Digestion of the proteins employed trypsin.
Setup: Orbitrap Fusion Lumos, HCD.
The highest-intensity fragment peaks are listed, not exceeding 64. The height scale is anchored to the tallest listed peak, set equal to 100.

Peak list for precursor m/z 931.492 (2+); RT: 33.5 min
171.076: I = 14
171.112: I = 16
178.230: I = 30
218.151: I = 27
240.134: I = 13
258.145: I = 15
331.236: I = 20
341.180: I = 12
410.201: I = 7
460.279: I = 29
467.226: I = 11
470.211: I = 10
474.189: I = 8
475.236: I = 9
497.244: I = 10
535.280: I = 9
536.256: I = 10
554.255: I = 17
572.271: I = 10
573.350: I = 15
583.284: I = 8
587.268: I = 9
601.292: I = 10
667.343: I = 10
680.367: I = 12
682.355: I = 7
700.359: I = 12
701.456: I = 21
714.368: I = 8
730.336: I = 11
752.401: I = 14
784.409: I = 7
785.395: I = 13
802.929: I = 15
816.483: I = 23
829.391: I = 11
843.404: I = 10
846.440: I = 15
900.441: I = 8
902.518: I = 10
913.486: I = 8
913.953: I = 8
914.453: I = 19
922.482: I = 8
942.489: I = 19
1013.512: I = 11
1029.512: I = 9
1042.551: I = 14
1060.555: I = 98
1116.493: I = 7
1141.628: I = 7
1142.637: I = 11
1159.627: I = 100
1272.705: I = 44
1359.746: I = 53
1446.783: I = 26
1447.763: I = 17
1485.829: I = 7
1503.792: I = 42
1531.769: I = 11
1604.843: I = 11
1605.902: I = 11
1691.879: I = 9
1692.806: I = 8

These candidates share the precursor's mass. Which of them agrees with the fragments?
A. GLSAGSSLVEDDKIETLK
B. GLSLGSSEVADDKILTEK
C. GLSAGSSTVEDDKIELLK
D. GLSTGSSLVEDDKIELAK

D, sequence GLSTGSSLVEDDKIELAK.

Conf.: almost certain
Labelled peaks: 171.11 is b2, 218.15 is y2, 240.13 is b3-18, 258.15 is b3, 331.24 is y3, 341.18 is b4-18, 460.28 is y4, 572.27 is b7-18, 680.37 is y12(2+), 701.46 is y6, 752.40 is y14(2+), 784.41 is b9-18, 802.93 is y15(2+), 816.48 is y7, 846.44 is y16(2+), 913.49 is y8-18, 922.48 is precursor-18(2+), 1042.55 is y9-18, 1060.56 is y9, 1141.63 is y10-18, 1159.63 is y10, 1272.71 is y11, 1359.75 is y12, 1446.78 is y13, 1503.79 is y14, 1531.77 is b15, 1604.84 is y15, 1691.88 is y16